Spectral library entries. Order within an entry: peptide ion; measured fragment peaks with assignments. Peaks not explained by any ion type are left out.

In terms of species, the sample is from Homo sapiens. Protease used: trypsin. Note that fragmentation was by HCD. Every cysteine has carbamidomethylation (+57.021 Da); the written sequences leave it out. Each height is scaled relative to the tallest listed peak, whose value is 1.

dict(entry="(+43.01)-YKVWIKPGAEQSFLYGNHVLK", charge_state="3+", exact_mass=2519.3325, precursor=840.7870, peak_list=[(213.160, 0.120, "internal VL"), (226.119, 0.115, "internal PGA"), (226.154, 0.150, "internal KP"), (242.186, 0.204, "y2-H2O+"), (260.196, 0.120, "y2+"), (272.175, 0.254, "internal WI-CO"), (286.155, 0.420, "internal VW"), (300.173, 0.122, "internal WI"), (318.145, 0.512, "b2-NH3+"), (335.171, 0.828, "b2+"), (399.239, 0.151, "internal VWI"), (417.215, 0.176, "b3-NH3+"), (434.240, 0.449, "b3+"), (483.220, 0.106, "internal PGAEQ"), (496.324, 0.109, "y4+"), (620.317, 0.144, "b4+"), (667.388, 0.435, "y6+"), (716.374, 0.117, "b5-NH3+"), (830.451, 1.000, "y7+"), (885.961, 0.105, "y16-NH3++"), (894.472, 0.333, "y16++"), (894.975, 0.416, "y16++ isotope"), (943.536, 0.364, "y8+"), (951.013, 0.100, "y17++"), (1044.058, 0.320, "y18++"), (1090.610, 0.226, "y9+"), (1093.596, 0.406, "y19++"), (1177.638, 0.299, "y10+"), (1642.834, 0.136, "y15-NH3+"), (1659.857, 0.506, "y15+")])
Certainty: confident, 99%